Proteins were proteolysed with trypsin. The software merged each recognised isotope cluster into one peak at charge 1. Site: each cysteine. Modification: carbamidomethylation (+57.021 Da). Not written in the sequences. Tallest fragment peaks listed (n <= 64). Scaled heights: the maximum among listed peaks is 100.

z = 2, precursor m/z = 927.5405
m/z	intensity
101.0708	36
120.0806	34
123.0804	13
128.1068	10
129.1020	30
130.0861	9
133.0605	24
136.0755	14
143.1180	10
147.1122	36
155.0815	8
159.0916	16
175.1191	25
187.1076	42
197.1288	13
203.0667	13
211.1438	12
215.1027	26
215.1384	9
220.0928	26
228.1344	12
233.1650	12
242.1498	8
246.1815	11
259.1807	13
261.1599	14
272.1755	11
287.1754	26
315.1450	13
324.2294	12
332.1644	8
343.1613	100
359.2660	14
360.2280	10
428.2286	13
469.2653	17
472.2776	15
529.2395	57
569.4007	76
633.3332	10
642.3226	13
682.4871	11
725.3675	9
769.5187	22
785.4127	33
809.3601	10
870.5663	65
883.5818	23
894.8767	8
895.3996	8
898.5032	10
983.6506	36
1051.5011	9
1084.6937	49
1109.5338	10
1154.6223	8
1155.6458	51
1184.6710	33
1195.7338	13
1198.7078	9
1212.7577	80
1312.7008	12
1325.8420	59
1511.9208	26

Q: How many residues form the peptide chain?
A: 16 amino acid residues.

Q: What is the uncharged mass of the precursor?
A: 1853.066 Da, obtained as 2 × (m/z − 1.00728).

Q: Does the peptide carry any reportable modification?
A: No modification to report.

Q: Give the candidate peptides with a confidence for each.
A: DVQWLQTITSLPILVK
Conf.: 99%

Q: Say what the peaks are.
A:
343.1613	b3
1212.7577	y11
569.4007	y5
870.5663	y8
1325.8420	y12
529.2395	b4
1084.6937	y10
187.1076	a2
983.6506	y9
101.0708	Q immonium
147.1122	y1
129.1020	y1-H2O
1511.9208	y13
215.1027	b2
769.5187	y7
159.0916	W immonium
359.2660	y3
428.2286	internal QWL
197.1288	internal TI-H2O
1195.7338	y11-NH3
642.3226	b5
315.1450	internal QW
211.1438	internal LP
228.1344	internal VQ
324.2294	internal LPI
246.1815	y2
682.4871	y6
130.0861	y1-NH3
215.1384	internal TI
242.1498	internal LQ

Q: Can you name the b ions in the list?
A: b2, b3, b4 and b5.

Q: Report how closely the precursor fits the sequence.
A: By calculation the m/z is 927.5404, which means an error of +0.1 ppm.